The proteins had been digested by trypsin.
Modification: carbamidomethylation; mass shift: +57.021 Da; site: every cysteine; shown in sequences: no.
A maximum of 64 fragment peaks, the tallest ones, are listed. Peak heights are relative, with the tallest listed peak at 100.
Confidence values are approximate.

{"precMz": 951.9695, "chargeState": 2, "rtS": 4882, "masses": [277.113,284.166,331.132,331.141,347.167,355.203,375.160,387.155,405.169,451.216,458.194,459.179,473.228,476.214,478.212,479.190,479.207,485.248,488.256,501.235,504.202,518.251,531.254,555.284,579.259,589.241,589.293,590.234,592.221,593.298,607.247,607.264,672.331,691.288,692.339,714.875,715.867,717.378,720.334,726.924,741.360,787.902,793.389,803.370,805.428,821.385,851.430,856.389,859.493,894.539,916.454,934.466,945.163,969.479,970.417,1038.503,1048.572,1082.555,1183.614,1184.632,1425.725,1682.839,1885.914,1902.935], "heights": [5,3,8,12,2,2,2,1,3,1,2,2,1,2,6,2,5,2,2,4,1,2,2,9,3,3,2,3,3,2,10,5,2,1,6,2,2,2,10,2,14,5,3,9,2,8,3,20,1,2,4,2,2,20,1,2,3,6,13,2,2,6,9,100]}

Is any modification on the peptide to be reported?
No, none.

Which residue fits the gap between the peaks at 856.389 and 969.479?
That is a gap of 113.090, so it matches leucine or isoleucine (L/I) (residue mass 113.084).

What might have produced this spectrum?
MAQFELTLLDWAEAHK
Confidence in the match: 99%
Other contenders: none found

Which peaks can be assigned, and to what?
y2: 284.166
y3: 355.203
y5: 555.284
y6: 741.360
y7: 856.389
y8: 969.479
y8^2: 485.248
y9: 1082.555
y10: 1183.614
y12: 1425.725
b3: 331.141
b4: 478.212
b5: 607.247
b6: 720.334
b7: 821.385
b8: 934.466
y14-H2O: 1682.839
b5-H2O: 589.241
b5-NH3: 590.234
b7-H2O: 803.370
b8-H2O: 916.454
a5: 579.259
a6: 692.339
a7: 793.389
prec: 1902.935
internal-AQF: 347.167
internal-AQFE: 476.214

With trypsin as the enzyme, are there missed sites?
There are none.